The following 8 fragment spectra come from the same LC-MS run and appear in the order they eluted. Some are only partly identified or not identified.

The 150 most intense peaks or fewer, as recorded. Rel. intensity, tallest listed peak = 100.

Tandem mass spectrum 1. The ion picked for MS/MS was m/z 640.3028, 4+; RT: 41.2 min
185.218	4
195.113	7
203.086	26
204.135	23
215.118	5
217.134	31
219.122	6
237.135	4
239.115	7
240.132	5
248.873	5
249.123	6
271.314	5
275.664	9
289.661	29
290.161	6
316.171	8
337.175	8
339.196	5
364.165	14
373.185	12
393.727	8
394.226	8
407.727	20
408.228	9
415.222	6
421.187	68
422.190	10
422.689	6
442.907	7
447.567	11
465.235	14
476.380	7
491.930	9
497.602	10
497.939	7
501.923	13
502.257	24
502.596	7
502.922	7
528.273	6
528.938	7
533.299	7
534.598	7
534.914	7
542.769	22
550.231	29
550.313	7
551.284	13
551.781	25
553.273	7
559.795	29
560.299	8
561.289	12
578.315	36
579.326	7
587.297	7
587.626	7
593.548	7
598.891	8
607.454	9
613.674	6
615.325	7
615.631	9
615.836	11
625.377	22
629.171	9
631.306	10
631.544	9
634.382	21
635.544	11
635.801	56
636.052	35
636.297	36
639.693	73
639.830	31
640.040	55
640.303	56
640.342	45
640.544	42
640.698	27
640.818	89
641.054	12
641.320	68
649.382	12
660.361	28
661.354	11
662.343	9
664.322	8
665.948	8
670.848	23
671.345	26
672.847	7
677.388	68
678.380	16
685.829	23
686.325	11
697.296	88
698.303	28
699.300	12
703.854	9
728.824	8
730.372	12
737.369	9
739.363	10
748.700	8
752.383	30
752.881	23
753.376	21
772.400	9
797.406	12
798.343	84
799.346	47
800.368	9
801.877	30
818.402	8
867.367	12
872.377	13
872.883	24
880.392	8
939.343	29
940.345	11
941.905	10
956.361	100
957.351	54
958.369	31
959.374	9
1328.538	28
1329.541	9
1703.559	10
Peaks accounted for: 204.135 [y2]; 364.165 [y3]; 373.185 [PFQ internal]; 421.187 [y4]; 422.190 [y4 isotope]; 550.231 [y5]; 635.801 [precursor-H2O++++]; 636.052 [precursor-NH3++++]; 640.303 [precursor++++]; 697.296 [y6]; 698.303 [y6 isotope]; 699.300 [y6 2nd isotope]; 798.343 [y7]; 799.346 [y7 isotope]; 941.905 [y16++]; 958.369 [y8]; 959.374 [y8 isotope]
Peptide candidates: {"[Acetyl]-RHQLVHTGEKPFQC[Carbamidomethyl]TFEGC[Carbamidomethyl]GK": 0.75, "RHQLVHTGEK[Acetyl]PFQC[Carbamidomethyl]TFEGC[Carbamidomethyl]GK": 0.10}
The fragments leave the site open.

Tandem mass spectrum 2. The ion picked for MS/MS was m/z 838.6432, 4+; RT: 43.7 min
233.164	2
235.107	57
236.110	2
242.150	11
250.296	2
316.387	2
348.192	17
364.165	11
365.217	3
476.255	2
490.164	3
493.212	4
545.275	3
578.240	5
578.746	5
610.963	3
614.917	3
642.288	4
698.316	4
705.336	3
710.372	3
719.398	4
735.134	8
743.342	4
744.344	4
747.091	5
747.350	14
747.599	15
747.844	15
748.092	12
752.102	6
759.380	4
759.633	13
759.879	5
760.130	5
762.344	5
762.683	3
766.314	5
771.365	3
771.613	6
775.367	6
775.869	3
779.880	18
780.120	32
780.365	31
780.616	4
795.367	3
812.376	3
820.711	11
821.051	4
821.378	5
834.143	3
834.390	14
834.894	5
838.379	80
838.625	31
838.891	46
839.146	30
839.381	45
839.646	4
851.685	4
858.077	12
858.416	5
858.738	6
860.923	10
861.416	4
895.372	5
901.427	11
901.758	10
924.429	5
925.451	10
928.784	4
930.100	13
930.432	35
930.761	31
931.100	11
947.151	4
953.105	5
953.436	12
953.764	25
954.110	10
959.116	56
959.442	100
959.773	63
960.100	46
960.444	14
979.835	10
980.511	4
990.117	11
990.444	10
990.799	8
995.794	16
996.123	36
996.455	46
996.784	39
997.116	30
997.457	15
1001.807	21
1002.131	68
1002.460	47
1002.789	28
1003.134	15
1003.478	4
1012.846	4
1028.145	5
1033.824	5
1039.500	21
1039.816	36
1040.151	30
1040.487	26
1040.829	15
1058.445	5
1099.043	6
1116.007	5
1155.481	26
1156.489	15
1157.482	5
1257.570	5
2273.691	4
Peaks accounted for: 235.107 [b2]; 236.110 [b2 isotope]; 348.192 [b3]; 364.165 [y3]; 476.255 [b4]; 493.212 [y4]; 545.275 [b5-H2O]; 578.240 [y9++]; 578.746 [y9++ isotope]; 642.288 [y10++]; 698.316 [y11-NH3++]; 762.344 [b7-NH3]; 766.314 [y6]; 780.120 [y26++++]; 780.365 [y26++++ isotope]; 780.616 [y26++++ 2nd isotope]; 820.711 [y20+++]; 821.051 [y20+++ isotope]; 821.378 [y20+++ 2nd isotope]; 834.143 [precursor-H2O++++]; 834.390 [precursor-NH3++++]; 895.372 [y7]; 901.427 [y22+++]; 901.758 [y22+++ isotope]; 930.432 [y23+++]; 930.761 [y23+++ isotope]; 931.100 [y23+++ 2nd isotope]; 1002.131 [y25+++]; 1002.460 [y25+++ isotope]; 1002.789 [y25+++ 2nd isotope]; 1039.816 [y26+++]; 1040.151 [y26+++ isotope]; 1040.487 [y26+++ 2nd isotope]; 1040.829 [y26+++ 3rd isotope]; 1058.445 [y8]; 1099.043 [b19++]; 1116.007 [y18++]; 1155.481 [y9]; 1156.489 [y9 isotope]; 1157.482 [y9 2nd isotope]
Peptide candidates: {"SFIQSSELTQHQ[Deamidated]RTHTGEKPYEC[Carbamidomethyl]LEC[Carbamidomethyl]GK": 0.80, "SFIQSSELTQHQRTHTGEKPYEC[Carbamidomethyl]LEC[Carbamidomethyl]GK selected as M+1": 0.10, "SFIQSSELTQ[Deamidated]HQRTHTGEKPYEC[Carbamidomethyl]LEC[Carbamidomethyl]GK": 0.10}

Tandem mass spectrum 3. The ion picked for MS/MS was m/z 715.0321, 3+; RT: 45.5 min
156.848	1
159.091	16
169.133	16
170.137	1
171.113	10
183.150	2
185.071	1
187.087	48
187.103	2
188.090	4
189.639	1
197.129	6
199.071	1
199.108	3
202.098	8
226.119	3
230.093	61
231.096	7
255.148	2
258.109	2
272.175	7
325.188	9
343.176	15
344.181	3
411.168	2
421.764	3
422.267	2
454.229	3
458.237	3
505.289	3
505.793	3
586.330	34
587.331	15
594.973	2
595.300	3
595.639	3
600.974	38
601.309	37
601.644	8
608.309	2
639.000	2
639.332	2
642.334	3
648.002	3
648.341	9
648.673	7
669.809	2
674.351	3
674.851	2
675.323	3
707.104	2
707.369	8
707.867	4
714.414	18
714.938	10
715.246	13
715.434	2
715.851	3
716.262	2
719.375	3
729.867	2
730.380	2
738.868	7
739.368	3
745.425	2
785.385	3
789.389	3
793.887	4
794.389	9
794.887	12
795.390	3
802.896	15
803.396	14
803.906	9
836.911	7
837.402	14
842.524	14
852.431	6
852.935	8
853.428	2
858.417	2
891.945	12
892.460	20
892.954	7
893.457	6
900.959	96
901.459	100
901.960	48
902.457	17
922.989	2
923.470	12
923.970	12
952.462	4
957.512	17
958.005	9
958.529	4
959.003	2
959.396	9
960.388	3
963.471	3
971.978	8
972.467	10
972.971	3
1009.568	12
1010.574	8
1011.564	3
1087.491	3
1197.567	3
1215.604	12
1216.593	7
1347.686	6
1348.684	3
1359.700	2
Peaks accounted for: 159.091 [immonium W]; 169.133 [PV-CO internal]; 170.137 [PV-CO internal isotope]; 197.129 [PV internal]; 202.098 [a1]; 230.093 [b1]; 231.096 [b1 isotope]; 258.109 [QE internal]; 325.188 [PVQ internal]; 343.176 [b2]; 344.181 [b2 isotope]; 421.764 [y7++]; 422.267 [y7++ isotope]; 454.229 [PVQE internal]; 586.330 [y5]; 587.331 [y5 isotope]; 600.974 [y16+++]; 601.309 [y16+++ isotope]; 601.644 [y16+++ 2nd isotope]; 674.351 [y12++]; 674.851 [y12++ isotope]; 729.867 [y13-H2O++]; 738.868 [y13++]; 739.368 [y13++ isotope]; 793.887 [y14-H2O++]; 794.389 [y14-NH3++]; 794.887 [y14-NH3++ isotope]; 795.390 [y14-NH3++ 2nd isotope]; 802.896 [y14++]; 803.396 [y14++ isotope]; 842.524 [y7]; 852.431 [y15++]; 852.935 [y15++ isotope]; 891.945 [y16-H2O++]; 900.959 [y16++]; 901.459 [y16++ isotope]; 901.960 [y16++ 2nd isotope]; 902.457 [y16++ 3rd isotope]; 1347.686 [y12]; 1348.684 [y12 isotope]
Peptide candidates: {"[Carbamyl]-WLPVQESSTDDKKPGERK": 0.90}
Molecular formula: C92H147N27O32; Precursor mass error: +1.8 ppm; Cleavages seen: 8 of 17; Order not fixed by the main ion series: S7-D11, P14-K18

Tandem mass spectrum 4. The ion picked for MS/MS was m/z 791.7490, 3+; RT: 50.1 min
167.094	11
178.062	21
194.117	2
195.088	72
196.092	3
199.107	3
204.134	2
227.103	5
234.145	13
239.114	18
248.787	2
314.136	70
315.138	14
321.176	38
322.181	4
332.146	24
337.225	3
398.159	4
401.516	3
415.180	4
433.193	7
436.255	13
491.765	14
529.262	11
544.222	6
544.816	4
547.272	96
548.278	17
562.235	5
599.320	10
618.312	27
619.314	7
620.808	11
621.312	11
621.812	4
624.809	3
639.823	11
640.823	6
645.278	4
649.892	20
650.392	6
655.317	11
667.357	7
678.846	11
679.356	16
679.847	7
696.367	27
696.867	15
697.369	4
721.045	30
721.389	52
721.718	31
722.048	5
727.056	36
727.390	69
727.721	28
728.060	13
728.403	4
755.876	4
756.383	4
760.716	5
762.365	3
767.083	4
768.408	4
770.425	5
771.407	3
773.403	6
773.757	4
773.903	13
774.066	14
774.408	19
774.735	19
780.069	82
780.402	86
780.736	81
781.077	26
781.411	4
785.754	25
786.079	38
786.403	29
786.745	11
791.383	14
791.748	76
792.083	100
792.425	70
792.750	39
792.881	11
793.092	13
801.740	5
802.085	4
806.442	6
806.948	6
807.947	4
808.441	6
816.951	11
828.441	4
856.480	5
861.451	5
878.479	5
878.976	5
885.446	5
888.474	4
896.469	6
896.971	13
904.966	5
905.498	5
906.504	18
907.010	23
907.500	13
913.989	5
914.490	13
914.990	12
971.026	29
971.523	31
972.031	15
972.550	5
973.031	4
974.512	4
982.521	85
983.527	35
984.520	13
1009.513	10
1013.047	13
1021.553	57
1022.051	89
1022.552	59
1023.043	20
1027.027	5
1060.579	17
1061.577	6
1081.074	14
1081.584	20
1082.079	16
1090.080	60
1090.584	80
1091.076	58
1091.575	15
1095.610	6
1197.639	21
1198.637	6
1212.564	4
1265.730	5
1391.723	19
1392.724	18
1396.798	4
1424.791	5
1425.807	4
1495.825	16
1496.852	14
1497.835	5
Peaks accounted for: 167.094 [a2]; 195.088 [b2]; 196.092 [b2 isotope]; 199.107 [PE-CO internal]; 227.103 [PE internal]; 234.145 [y2]; 239.114 [HT internal]; 314.136 [b3-H2O]; 315.138 [b3-H2O isotope]; 321.176 [y3]; 322.181 [y3 isotope]; 332.146 [b3]; 415.180 [b4-H2O]; 433.193 [b4]; 436.255 [PGPIA internal]; 491.765 [y10++]; 529.262 [y5-H2O]; 544.222 [b5-H2O]; 547.272 [y5]; 548.278 [y5 isotope]; 562.235 [b5]; 618.312 [y6]; 619.314 [y6 isotope]; 639.823 [b11++]; 645.278 [b6-H2O]; 696.367 [b12++]; 696.867 [b12++ isotope]; 697.369 [b12++ 2nd isotope]; 727.056 [y20+++]; 727.390 [y20+++ isotope]; 727.721 [y20+++ 2nd isotope]; 728.060 [y20+++ 3rd isotope]; 762.365 [b7]; 773.403 [b14++]; 785.754 [precursor-H2O+++]; 791.748 [precursor+++]; 792.083 [precursor+++ isotope]; 792.425 [precursor+++ 2nd isotope]; 806.442 [y15++]; 806.948 [y15++ isotope]; 828.441 [y8]; 878.479 [b16++]; 878.976 [b16++ isotope]; 904.966 [b17-H2O++]; 906.504 [y17++]; 907.010 [y17++ isotope]; 913.989 [b17++]; 971.026 [y18++]; 971.523 [y18++ isotope]; 972.031 [y18++ 2nd isotope]; 982.521 [y10]; 983.527 [y10 isotope]; 1013.047 [y19-NH3++]; 1021.553 [y19++]; 1022.051 [y19++ isotope]; 1022.552 [y19++ 2nd isotope]; 1027.027 [b19++]; 1081.074 [y20-H2O++]; 1081.584 [y20-H2O++ isotope]; 1082.079 [y20-H2O++ 2nd isotope]; 1090.080 [y20++]; 1090.584 [y20++ isotope]; 1091.076 [y20++ 2nd isotope]; 1091.575 [y20++ 3rd isotope]; 1095.610 [y11]; 1391.723 [b12]; 1392.724 [b12 isotope]
Peptide candidates: {"GHHTETVFNRVLPGPIAPESSK": 0.99}
Molecular formula: C105H165N31O32; Precursor mass error: +0.6 ppm; Cleavages seen: 12 of 21; Order not fixed by the main ion series: G1-H2, T6-V7, F8-V11, P13-G14, P15-I16, P18-E19, S21-K22

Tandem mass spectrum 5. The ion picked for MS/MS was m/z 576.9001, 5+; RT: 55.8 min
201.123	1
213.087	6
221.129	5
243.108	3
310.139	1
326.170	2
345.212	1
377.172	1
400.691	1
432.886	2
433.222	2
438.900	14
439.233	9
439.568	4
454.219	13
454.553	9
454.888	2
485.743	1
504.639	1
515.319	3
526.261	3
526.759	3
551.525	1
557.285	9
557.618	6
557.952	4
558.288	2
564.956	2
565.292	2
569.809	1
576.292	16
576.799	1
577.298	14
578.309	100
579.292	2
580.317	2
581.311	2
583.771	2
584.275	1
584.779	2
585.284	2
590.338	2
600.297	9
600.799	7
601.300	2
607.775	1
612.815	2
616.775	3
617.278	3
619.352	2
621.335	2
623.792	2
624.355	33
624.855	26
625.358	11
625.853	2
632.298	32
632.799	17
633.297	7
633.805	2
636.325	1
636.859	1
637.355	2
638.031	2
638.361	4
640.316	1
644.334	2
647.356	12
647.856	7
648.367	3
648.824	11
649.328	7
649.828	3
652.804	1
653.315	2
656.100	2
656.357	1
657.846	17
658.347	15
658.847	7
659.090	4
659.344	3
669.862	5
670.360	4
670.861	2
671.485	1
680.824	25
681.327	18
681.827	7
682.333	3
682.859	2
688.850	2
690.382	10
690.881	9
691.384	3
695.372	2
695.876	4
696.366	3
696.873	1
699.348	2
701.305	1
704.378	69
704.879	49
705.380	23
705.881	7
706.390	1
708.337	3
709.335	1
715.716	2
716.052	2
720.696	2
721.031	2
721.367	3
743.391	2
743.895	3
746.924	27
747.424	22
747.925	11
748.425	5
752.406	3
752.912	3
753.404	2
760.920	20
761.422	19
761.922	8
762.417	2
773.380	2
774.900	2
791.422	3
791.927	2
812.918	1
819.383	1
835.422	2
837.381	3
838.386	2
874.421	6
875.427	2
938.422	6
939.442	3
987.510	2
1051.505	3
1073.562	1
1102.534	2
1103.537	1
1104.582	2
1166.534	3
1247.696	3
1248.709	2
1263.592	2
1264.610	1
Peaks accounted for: 213.087 [PD internal]; 221.129 [a2]; 310.139 [PPD internal]; 326.170 [PDI internal]; 454.219 [y11+++]; 454.553 [y11+++ isotope]; 454.888 [y11+++ 2nd isotope]; 526.261 [y8++]; 526.759 [y8++ isotope]; 579.292 [y4]; 583.771 [y9++]; 584.275 [y9++ isotope]; 600.297 [y10-CH4SO++]; 600.799 [y10-CH4SO++ isotope]; 601.300 [y10-CH4SO++ 2nd isotope]; 632.298 [y10++]; 632.799 [y10++ isotope]; 633.297 [y10++ 2nd isotope]; 644.334 [y5-CH4SO]; 647.356 [b11++]; 647.856 [b11++ isotope]; 648.824 [y11-CH4SO++]; 649.328 [y11-CH4SO++ isotope]; 649.828 [y11-CH4SO++ 2nd isotope]; 653.315 [PPDITE internal]; 680.824 [y11++]; 681.327 [y11++ isotope]; 681.827 [y11++ 2nd isotope]; 682.333 [y11++ 3rd isotope]; 695.372 [b12-H2O++]; 704.378 [b12++]; 704.879 [b12++ isotope]; 705.380 [b12++ 2nd isotope]; 705.881 [b12++ 3rd isotope]; 708.337 [y5]; 709.335 [y5 isotope]; 752.406 [b13-NH3++]; 752.912 [b13-NH3++ isotope]; 760.920 [b13++]; 761.422 [b13++ isotope]; 761.922 [b13++ 2nd isotope]; 762.417 [b13++ 3rd isotope]; 773.380 [y6-CH4SO]; 837.381 [y6]; 838.386 [y6 isotope]; 874.421 [y7-CH4SO]; 875.427 [y7-CH4SO isotope]; 938.422 [y7]; 987.510 [y8-CH4SO]; 1051.505 [y8]; 1102.534 [y9-CH4SO]; 1103.537 [y9-CH4SO isotope]; 1166.534 [y9]; 1263.592 [y10]
Peptide candidates: {"TFTQRSRLFVGNLPPDITEEEM[Oxidation]RK": 0.99}
Molecular formula: C125H202N36O40S; Precursor mass error: +1.4 ppm; Cleavages seen: 10 of 23; Order not fixed by the main ion series: T1-G11, E21-K24

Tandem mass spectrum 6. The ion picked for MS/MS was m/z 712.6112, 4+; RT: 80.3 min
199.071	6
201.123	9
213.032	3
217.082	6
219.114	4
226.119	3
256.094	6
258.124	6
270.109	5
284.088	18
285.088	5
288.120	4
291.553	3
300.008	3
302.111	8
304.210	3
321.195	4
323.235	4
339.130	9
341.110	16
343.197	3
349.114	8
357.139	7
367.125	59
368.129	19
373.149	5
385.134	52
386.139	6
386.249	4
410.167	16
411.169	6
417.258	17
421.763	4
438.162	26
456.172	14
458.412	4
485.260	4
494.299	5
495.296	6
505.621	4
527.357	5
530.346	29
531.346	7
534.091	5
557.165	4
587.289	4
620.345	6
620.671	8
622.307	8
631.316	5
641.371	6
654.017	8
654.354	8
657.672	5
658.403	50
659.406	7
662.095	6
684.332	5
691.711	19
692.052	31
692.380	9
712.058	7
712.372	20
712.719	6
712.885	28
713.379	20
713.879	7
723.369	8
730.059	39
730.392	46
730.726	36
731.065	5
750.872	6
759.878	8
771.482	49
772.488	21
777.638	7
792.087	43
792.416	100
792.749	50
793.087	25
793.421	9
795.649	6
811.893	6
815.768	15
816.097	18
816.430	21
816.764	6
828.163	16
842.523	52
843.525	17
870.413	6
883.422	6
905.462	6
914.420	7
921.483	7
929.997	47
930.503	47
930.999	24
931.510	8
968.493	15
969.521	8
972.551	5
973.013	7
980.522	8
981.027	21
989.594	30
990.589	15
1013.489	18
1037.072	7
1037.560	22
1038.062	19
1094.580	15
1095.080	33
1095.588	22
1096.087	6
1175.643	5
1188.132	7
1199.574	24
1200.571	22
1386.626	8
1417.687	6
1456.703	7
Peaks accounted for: 199.071 [DT-H2O internal]; 217.082 [DT internal]; 219.114 [FA internal]; 258.124 [AW internal]; 270.109 [DTA-H2O internal]; 284.088 [b3-H2O]; 288.120 [DTA internal]; 321.195 [y5-NH3++]; 373.149 [AWD internal]; 385.134 [b4-H2O]; 386.139 [b4-H2O isotope]; 386.249 [y6++]; 417.258 [y3]; 421.763 [y7++]; 456.172 [b5-H2O]; 495.296 [y8++]; 530.346 [y4]; 531.346 [y4 isotope]; 620.345 [y15+++]; 641.371 [y5-NH3]; 654.017 [y16+++]; 654.354 [y16+++ isotope]; 658.403 [y5]; 659.406 [y5 isotope]; 684.332 [PERSDV internal]; 691.711 [y17+++]; 692.052 [y17+++ isotope]; 692.380 [y17+++ 2nd isotope]; 730.059 [y18+++]; 730.392 [y18+++ isotope]; 730.726 [y18+++ 2nd isotope]; 731.065 [y18+++ 3rd isotope]; 771.482 [y6]; 772.488 [y6 isotope]; 792.087 [y19+++]; 792.416 [y19+++ isotope]; 792.749 [y19+++ 2nd isotope]; 793.087 [y19+++ 3rd isotope]; 815.768 [y20+++]; 816.097 [y20+++ isotope]; 816.430 [y20+++ 2nd isotope]; 816.764 [y20+++ 3rd isotope]; 842.523 [y7]; 843.525 [y7 isotope]; 921.483 [y15-NH3++]; 929.997 [y15++]; 930.503 [y15++ isotope]; 930.999 [y15++ 2nd isotope]; 972.551 [y8-NH3]; 980.522 [y16++]; 989.594 [y8]; 990.589 [y8 isotope]; 1037.072 [y17++]; 1094.580 [y18++]; 1095.080 [y18++ isotope]; 1095.588 [y18++ 2nd isotope]; 1096.087 [y18++ 3rd isotope]
Peptide candidates: {"EGDTAWDLTPERSDVWFALQLNRK": 0.99}
Molecular formula: C127H191N35O40; Precursor mass error: +5.9 ppm; Cleavages seen: 12 of 23; Order not fixed by the main ion series: E1-T4, P10-W16, N22-K24

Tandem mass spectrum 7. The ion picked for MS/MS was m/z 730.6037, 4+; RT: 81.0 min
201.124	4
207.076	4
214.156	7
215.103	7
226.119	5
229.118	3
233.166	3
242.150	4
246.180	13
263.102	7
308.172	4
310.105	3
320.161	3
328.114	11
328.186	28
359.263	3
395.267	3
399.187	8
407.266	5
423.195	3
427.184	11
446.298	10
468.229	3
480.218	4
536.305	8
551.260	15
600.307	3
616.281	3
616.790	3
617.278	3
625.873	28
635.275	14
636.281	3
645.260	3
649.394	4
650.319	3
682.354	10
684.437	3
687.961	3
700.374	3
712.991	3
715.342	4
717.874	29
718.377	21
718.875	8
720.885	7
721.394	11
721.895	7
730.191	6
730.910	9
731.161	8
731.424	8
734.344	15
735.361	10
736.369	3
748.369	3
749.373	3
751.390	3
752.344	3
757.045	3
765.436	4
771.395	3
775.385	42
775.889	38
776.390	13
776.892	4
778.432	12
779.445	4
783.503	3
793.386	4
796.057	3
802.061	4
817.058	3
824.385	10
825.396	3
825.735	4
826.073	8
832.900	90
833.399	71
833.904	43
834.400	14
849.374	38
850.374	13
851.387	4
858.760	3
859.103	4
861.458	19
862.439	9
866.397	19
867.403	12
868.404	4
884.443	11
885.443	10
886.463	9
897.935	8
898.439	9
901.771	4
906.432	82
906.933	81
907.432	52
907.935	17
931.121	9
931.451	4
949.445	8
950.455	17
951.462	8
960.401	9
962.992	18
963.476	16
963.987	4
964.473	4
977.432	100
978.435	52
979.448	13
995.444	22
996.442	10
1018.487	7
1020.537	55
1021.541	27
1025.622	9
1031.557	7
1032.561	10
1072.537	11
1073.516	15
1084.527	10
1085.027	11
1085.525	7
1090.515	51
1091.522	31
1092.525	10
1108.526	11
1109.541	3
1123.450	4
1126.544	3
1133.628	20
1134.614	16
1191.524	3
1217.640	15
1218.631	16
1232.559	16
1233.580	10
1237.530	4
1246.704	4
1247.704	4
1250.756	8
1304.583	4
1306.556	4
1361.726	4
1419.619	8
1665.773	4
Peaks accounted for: 201.124 [VT internal]; 214.156 [QL-CO internal]; 215.103 [VD internal]; 229.118 [EV internal]; 242.150 [QL internal]; 246.180 [y2]; 263.102 [FD internal]; 308.172 [VAH internal]; 328.114 [b3-H2O]; 359.263 [y3]; 423.195 [AHVD internal]; 427.184 [b4-H2O]; 446.298 [y4]; 480.218 [HVDQ internal]; 635.275 [b6-H2O]; 636.281 [b6-H2O isotope]; 682.354 [y12++]; 717.874 [y13++]; 718.377 [y13++ isotope]; 718.875 [y13++ 2nd isotope]; 734.344 [b7-H2O]; 735.361 [y6]; 736.369 [y6 isotope]; 775.385 [y14++]; 775.889 [y14++ isotope]; 776.390 [y14++ 2nd isotope]; 776.892 [y14++ 3rd isotope]; 802.061 [y21+++]; 824.385 [y15-NH3++]; 832.900 [y15++]; 833.399 [y15++ isotope]; 833.904 [y15++ 2nd isotope]; 834.400 [y15++ 3rd isotope]; 849.374 [b8-H2O]; 850.374 [b8-H2O isotope]; 858.760 [y23+++]; 901.771 [y24+++]; 906.432 [y16++]; 906.933 [y16++ isotope]; 907.432 [y16++ 2nd isotope]; 907.935 [y16++ 3rd isotope]; 950.455 [y8]; 951.462 [y8 isotope]; 977.432 [b9-H2O]; 978.435 [b9-H2O isotope]; 995.444 [b9]; 996.442 [b9 isotope]; 1018.487 [y18-NH3++]; 1084.527 [y19++]; 1085.027 [y19++ isotope]; 1085.525 [y19++ 2nd isotope]; 1090.515 [b10-H2O]; 1091.522 [b10-H2O isotope]; 1092.525 [b10-H2O 2nd isotope]; 1108.526 [b10]; 1237.530 [b22++]
Peptide candidates: {"ESEVAHVDQLFDDASRAVTNC[Carbamidomethyl]ESLVK": 0.99}
Molecular formula: C122H195N35O46S; Precursor mass error: +4.8 ppm; Cleavages seen: 15 of 25; Order not fixed by the main ion series: E1-S2, V4-A5, H6-V7, D8-Q9, S15-V18, T19-N20, C21-E22, V25-K26

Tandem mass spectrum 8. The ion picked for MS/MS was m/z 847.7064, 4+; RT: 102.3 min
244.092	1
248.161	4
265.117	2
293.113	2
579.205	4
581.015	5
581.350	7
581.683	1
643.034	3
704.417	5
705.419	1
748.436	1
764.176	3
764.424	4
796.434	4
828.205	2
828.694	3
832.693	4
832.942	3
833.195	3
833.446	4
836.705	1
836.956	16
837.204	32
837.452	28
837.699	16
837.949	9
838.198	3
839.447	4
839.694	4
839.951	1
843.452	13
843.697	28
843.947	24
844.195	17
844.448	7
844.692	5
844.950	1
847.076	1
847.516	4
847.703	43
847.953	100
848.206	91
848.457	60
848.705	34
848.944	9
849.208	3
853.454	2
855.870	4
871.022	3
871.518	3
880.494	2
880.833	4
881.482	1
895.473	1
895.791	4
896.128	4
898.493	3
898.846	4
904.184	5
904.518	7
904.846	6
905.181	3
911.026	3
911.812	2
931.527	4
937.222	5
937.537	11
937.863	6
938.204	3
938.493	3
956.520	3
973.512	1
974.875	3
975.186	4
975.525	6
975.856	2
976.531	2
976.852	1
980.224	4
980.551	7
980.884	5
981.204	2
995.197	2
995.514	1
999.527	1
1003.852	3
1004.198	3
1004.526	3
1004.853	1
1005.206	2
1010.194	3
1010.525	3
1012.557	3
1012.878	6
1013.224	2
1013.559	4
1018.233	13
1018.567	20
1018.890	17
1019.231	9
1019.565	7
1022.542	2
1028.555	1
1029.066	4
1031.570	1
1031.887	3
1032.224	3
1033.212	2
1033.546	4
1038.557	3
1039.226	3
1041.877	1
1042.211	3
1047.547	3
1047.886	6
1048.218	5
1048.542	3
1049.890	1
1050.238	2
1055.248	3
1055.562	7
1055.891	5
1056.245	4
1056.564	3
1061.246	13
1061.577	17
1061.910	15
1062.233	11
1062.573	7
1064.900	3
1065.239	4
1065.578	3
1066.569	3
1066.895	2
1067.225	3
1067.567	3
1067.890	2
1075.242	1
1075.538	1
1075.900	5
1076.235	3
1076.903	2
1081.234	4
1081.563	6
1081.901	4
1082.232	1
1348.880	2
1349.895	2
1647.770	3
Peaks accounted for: 248.161 [y2]; 579.205 [b4]; 581.015 [y15+++]; 581.350 [y15+++ isotope]; 581.683 [y15+++ 2nd isotope]; 643.034 [y17+++]; 704.417 [y6]; 705.419 [y6 isotope]; 843.452 [precursor-NH3++++]; 843.697 [precursor-NH3++++ isotope]; 843.947 [precursor-NH3++++ 2nd isotope]; 844.195 [precursor-NH3++++ 3rd isotope]; 847.703 [precursor++++]; 847.953 [precursor++++ isotope]; 848.206 [precursor++++ 2nd isotope]; 848.457 [precursor++++ 3rd isotope]; 871.022 [y15++]; 871.518 [y15++ isotope]; 880.494 [y23+++]; 880.833 [y23+++ isotope]; 895.473 [b23+++]; 904.184 [y24+++]; 904.518 [y24+++ isotope]; 904.846 [y24+++ 2nd isotope]; 905.181 [y24+++ 3rd isotope]; 938.493 [b24+++]; 980.224 [y26+++]; 980.551 [y26+++ isotope]; 980.884 [y26+++ 2nd isotope]; 1018.233 [y27+++]; 1018.567 [y27+++ isotope]; 1028.555 [y18++]; 1047.547 [b27+++]; 1047.886 [b27+++ isotope]; 1048.218 [b27+++ 2nd isotope]; 1061.246 [y28+++]; 1061.577 [y28+++ isotope]; 1061.910 [y28+++ 2nd isotope]; 1081.234 [b28+++]; 1081.563 [b28+++ isotope]; 1081.901 [b28+++ 2nd isotope]; 1082.232 [b28+++ 3rd isotope]; 1647.770 [b14]
Peptide candidates: {"[Carbamyl]-YENEVALRQSVEADINGLRRVLDELTLTK": 0.90}
Molecular formula: C145H243N43O50; Precursor mass error: +5.0 ppm; Cleavages seen: 13 of 28; Order not fixed by the main ion series: L7-V11, A13-D14, I15-D23, L25-L27

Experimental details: Species of origin: Homo sapiens. Cleaved with trypsin. Fragmentation method: HCD.